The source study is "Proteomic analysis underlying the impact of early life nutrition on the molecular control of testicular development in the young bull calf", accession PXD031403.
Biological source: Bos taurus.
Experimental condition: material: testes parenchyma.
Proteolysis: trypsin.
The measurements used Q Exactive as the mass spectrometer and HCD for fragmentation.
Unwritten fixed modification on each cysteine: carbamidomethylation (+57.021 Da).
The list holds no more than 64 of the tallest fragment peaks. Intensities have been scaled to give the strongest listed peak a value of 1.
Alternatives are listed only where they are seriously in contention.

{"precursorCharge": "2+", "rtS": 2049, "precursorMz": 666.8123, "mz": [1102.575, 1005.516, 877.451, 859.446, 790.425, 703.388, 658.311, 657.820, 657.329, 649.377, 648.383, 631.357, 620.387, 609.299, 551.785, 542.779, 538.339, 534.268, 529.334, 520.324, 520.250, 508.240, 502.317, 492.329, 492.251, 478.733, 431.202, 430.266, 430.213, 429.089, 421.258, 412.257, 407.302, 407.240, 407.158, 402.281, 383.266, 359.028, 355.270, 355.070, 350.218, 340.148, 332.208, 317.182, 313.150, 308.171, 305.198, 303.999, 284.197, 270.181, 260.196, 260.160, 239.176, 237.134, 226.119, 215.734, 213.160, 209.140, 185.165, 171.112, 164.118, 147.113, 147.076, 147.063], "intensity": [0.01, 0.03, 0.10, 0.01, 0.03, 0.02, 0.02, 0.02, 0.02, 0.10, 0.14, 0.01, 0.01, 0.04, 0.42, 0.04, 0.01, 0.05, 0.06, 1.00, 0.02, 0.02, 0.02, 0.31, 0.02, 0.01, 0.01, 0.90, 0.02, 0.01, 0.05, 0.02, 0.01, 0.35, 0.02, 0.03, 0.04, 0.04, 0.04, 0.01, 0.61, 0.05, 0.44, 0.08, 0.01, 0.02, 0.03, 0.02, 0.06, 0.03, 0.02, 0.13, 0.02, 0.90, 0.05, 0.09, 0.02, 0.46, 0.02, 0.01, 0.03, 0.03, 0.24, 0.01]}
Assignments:
147.113 y1 +K
402.281 y3 +RV
703.388 y5 +WD
790.425 y6 +S
877.451 y7 +S
1005.516 y8 +Q
551.785 y9 2+ +P
609.299 y10 2+ +D
859.446 y7-H2O
542.779 y9-H2O 2+
Rank 1: DDPQSSWDRVK (probable, 90%)
Modified residues: none
Precursor mass error: -0.4 ppm
Cleavages seen: 8 of 10
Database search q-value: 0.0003
Protein match: Apolipoprotein A-I (APOA1, P15497)
Taxon: Bos taurus
Precursor neutral mass: 1331.610 Da
Specificity: one end was not made by the enzyme
Residues the ladder does not order: W7-D8, R9-V10